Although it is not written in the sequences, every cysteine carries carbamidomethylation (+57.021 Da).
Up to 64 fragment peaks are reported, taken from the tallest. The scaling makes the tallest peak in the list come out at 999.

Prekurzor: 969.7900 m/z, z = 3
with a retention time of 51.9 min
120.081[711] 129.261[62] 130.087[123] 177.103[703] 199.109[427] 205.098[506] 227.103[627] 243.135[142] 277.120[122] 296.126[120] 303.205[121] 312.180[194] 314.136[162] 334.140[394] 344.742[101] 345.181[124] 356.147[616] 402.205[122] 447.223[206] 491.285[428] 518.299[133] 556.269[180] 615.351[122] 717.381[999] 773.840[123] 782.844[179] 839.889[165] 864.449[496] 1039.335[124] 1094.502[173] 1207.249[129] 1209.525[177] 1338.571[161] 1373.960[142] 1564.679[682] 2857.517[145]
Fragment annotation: 717.381 [y7] | 120.081 [imm(F)] | 177.103 [a2] | 1564.679 [y14] | 227.103 [int PE] | 356.147 [int PEE] | 205.098 [b2] | 864.449 [y8] | 491.285 [y5] | 199.109 [int PE-CO] | 334.140 [b3] | 447.223 [b4] | 782.844 [y14++] | 1209.525 [y11] | 1094.502 [y10] | 314.136 [int SPE] | 1338.571 [y12] | 243.135 [int EL] | 345.181 [int STGV] | 130.087 [y1-NH3] | 773.840 [y14-H2O++] | 277.120 [int FE] | 303.205 [y3] | 296.126 [int SPE-H2O]
Proposed sequence: GFELVELSPEELPEEDDDFPESTGVK
Posterior probability: 0.90
Next best: none found
Elemental formula: C128H191N27O50; Calculated mass: 2906.3233 Da; Mass error: +8.5 ppm; Bonds covered: 11 of 25; Protein match: Alpha- and gamma-adaptin-binding protein p34 (AAGAB, Q6PD74)

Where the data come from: Sample source (organism): Homo sapiens. MS2 fragmentation method: HCD.